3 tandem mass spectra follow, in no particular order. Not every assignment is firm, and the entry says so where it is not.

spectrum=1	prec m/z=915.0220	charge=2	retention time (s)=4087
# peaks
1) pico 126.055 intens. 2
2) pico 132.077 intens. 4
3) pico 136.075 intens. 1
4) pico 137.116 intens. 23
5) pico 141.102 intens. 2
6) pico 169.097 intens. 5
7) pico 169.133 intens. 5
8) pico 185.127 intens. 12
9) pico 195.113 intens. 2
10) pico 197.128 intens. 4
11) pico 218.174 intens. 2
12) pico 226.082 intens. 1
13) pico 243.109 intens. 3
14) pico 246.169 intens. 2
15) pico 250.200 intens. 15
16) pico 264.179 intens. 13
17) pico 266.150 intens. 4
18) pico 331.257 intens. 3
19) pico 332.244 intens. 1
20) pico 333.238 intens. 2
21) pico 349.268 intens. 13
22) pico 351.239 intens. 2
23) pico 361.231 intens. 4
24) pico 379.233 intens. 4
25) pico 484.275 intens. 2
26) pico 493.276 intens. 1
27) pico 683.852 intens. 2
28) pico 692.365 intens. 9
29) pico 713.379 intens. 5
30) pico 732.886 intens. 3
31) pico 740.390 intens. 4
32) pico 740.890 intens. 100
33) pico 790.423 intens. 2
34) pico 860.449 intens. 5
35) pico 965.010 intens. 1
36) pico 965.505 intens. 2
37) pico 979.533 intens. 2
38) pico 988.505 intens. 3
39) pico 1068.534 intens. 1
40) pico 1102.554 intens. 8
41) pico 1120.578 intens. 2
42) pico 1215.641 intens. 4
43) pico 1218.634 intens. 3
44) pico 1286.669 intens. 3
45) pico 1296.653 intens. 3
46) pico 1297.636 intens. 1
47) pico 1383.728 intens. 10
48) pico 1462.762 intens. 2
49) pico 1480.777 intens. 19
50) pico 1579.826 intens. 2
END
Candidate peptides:
* LK[+8.0142]VPPAINQFTQALDR[+10.0083]: 99%
Fragment annotation: 185.127 [y1] | 484.275 [y4] | 713.379 [y6] | 860.449 [y7] | 988.505 [y8] | 1102.554 [y9] | 1215.641 [y10] | 1286.669 [y11] | 1383.728 [y12] | 692.365 [y12^2] | 1480.777 [y13] | 740.890 [y13^2] | 790.423 [y14^2] | 250.200 [b2] | 349.268 [b3] | 683.852 [y12-NH3^2] | 1462.762 [y13-H2O] | 331.257 [b3-H2O] | 332.244 [b3-NH3] | 141.102 [internal PA-CO] | 169.097 [internal PA] | 169.133 [internal VP-CO] | 195.113 [internal PP] | 197.128 [internal VP] | 243.109 [internal NQ] | 266.150 [internal PPA] | 333.238 [internal K[+8.0142]VP] | 379.233 [internal PPAI] | 493.276 [internal PPAIN]

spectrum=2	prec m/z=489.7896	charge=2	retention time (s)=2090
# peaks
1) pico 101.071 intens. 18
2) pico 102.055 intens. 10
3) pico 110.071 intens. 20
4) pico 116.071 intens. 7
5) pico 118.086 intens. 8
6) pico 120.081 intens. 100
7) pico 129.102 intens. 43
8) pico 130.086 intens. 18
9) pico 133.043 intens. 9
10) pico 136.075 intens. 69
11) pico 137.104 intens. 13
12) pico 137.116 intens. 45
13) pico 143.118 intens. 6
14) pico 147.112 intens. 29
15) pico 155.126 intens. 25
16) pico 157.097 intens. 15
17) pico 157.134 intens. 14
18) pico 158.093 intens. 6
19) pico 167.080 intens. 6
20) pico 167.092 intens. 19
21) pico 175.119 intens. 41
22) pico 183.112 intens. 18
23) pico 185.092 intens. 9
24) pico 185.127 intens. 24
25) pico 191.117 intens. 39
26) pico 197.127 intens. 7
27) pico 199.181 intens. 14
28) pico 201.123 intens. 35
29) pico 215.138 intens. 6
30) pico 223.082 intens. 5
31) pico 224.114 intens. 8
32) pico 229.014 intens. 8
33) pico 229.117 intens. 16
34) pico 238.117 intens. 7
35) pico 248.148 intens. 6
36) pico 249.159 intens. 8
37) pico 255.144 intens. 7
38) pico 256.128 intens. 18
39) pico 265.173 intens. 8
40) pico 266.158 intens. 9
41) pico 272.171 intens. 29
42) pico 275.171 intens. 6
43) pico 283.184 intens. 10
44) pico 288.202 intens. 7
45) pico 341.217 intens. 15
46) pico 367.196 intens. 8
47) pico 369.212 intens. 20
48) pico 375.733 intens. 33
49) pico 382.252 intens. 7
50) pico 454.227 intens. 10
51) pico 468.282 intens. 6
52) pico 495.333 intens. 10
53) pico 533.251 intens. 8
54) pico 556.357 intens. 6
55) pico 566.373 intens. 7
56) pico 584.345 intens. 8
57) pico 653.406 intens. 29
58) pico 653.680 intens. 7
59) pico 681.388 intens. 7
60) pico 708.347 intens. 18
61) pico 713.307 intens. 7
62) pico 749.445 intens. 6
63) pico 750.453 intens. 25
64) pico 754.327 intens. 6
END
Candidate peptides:
* IDPSALVQK[+8.0142]: 99%
Fragment annotation: 155.126 [y1] | 283.184 [y2] | 382.252 [y3] | 495.333 [y4] | 566.373 [y5] | 653.406 [y6] | 750.453 [y7] | 375.733 [y7^2] | 229.117 [b2] | 137.116 [y1-H2O] | 265.173 [y2-H2O] | 266.158 [y2-NH3] | 201.123 [a2] | 101.071 [imm Q]

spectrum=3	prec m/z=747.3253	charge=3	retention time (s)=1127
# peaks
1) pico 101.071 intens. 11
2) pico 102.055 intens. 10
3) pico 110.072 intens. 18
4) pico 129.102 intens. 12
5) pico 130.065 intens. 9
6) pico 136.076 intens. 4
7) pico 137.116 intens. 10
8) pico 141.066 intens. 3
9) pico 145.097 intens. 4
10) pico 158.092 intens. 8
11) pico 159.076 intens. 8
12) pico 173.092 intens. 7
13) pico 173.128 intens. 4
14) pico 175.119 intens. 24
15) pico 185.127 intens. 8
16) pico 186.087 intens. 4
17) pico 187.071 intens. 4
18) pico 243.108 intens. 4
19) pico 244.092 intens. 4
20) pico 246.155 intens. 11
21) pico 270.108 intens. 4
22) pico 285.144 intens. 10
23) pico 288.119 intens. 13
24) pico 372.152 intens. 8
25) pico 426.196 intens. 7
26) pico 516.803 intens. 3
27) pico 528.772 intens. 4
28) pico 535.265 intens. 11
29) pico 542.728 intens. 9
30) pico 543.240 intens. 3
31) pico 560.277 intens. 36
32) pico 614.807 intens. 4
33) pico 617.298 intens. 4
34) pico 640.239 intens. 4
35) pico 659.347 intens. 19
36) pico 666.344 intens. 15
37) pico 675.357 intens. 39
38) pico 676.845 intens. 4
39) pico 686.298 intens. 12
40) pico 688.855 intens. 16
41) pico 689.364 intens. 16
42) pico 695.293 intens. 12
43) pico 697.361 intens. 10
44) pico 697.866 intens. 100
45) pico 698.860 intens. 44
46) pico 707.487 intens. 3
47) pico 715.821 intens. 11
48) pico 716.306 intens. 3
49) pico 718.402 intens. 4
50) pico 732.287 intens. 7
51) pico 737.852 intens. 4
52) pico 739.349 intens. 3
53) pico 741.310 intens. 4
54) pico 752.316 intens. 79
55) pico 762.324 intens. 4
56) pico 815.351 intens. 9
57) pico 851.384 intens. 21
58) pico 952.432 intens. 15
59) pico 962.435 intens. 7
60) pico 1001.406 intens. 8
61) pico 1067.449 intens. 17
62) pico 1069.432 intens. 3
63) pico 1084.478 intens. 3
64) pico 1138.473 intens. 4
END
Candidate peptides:
* AGNEKE[+57.0215]EGETADTVGC[+57.0215]C[+57.0215]SLR: 35%
* AGNEK[+57.0215]EEGETADTVGC[+57.0215]C[+57.0215]SLR: 20%
* AGNEKEEGE[+57.0215]TADTVGC[+57.0215]C[+57.0215]SLR: 5%
* AGNEKEE[+57.0215]GETADTVGC[+57.0215]C[+57.0215]SLR: 5%
* something else: 35%
The doubt is over which residue is modified.
Fragment annotation (top candidate): 175.119 [y1] | 535.265 [y4] | 695.293 [y5] | 752.316 [y6] | 851.384 [y7] | 426.196 [y7^2] | 952.432 [y8] | 1067.449 [y9] | 243.108 [b3] | 372.152 [b4] | 815.351 [b7] | 1001.406 [b9] | 158.092 [y1-NH3] | 542.728 [b10-H2O^2] | 101.071 [a2] | 270.108 [internal GET-H2O] | 288.119 [internal GET] | 102.055 [imm E]

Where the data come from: The sample was prepared from Homo sapiens. SILAC-labelled 293T nuclear extract; pull-down with biotinylated H2A or H2AK119ub1 mononucleosomes on streptavidin beads; light and heavy eluates combined, in-gel digested; nano-LC-MS/MS on Easy nLC 1000 with Q Exactive. Sample conditions: strain: HEK293T; material: nuclear extract pull-down; extract: mononucleosome pull-down, in-gel digest; bait: H2AK119ub1 mononucleosome and unmodified H2A mononucleosome mixed. The digestion used trypsin. Acquired on Q Exactive with HCD.